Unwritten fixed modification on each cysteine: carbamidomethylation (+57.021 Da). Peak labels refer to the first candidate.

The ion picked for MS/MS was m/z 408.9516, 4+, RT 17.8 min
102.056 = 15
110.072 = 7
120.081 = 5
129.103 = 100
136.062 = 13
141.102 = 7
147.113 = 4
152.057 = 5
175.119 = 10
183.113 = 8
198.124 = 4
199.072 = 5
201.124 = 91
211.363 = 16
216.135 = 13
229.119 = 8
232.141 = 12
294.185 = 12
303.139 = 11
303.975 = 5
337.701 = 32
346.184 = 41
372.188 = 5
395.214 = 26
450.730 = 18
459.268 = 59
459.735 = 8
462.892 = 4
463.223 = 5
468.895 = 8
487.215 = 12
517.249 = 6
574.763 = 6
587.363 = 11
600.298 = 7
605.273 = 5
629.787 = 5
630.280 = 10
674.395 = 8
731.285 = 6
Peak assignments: 102.06 is E immonium, 175.12 is y1, 198.12 is internal SK-H2O, 201.12 is a2, 216.14 is internal SK, 229.12 is b2, 232.14 is y2, 294.19 is y5²⁺, 337.70 is y6²⁺, 346.18 is y3, 372.19 is internal KQD, 395.21 is y7²⁺, 450.73 is y8-H2O²⁺, 459.27 is y4, 459.74 is y8²⁺, 468.90 is y12³⁺, 487.22 is internal KQDD, 517.25 is y9²⁺, 574.76 is y10²⁺, 587.36 is y5, 600.30 is b5, 629.79 is y11-H2O²⁺, 630.28 is y11-NH3²⁺, 674.40 is y6
Hits:
  DLKQDDEDSKINGR (confidence 99%)
Elemental formula: C65H109N21O28
Calculated mass: 1631.7751 Da
Error: +1.3 ppm
Matched intensity: 68%
Protein: Pumilio homolog 2 (Pum2, Q80U58)
Protein's organism: Mus musculus
Neutral mass: 1631.777 Da

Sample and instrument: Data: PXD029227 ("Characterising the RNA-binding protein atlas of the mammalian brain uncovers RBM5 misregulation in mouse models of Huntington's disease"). The sample analysed here came from Mus musculus. Conditions of this sample: material: brain hemisphere dissociated cells; genotype: wild type (R6/2 littermate); treatment: UV cross-linked (254 nm); extract: oligo(dT) pull-down of RNA-bound peptides; method: Q Exactive HF, C18 nanoLC, DDA. Digestion protease: trypsin. Fragmentation = HCD.